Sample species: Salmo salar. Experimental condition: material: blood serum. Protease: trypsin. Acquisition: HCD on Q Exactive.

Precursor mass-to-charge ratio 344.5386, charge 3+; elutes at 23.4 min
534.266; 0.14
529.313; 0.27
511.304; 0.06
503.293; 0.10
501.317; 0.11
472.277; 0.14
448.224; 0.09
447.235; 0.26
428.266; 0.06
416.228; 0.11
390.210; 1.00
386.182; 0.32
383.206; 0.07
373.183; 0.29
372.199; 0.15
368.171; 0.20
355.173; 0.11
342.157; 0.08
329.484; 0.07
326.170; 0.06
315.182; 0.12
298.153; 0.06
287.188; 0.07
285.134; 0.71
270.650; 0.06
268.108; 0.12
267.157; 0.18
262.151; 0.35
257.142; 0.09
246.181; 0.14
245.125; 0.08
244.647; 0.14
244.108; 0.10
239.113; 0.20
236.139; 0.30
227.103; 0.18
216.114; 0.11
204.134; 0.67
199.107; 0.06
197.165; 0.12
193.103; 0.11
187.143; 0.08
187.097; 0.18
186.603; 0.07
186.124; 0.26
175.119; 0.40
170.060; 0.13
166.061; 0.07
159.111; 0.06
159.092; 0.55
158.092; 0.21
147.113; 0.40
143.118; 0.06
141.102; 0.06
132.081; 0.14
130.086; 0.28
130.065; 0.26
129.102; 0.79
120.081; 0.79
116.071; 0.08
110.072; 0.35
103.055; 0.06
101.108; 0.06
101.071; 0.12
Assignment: KWTLIQSR
Confidence: 0.99
Chemical formula: C47H78N14O12; Calculated mass: 1030.5924 Da; Precursor error: +1.6 ppm; Intensity explained: 33%; Cleavages seen: 6 of 7; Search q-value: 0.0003; Order not shown by the fragments: K1-W2
Peak assignments:
101.071,immonium Q
101.108,a(1)
158.092,b(2)^2
159.092,immonium W
175.119,y(1)
186.603,y(3)-18^2
187.097,y(3)-17^2
245.125,y(2)-17
262.151,y(2)
287.188,a(2)
298.153,b(2)-17
315.182,b(2)
372.199,y(3)-18
373.183,y(3)-17
390.210,y(3)
416.228,b(3)
501.317,a(4)
503.293,y(4)
511.304,b(4)-18
529.313,b(4)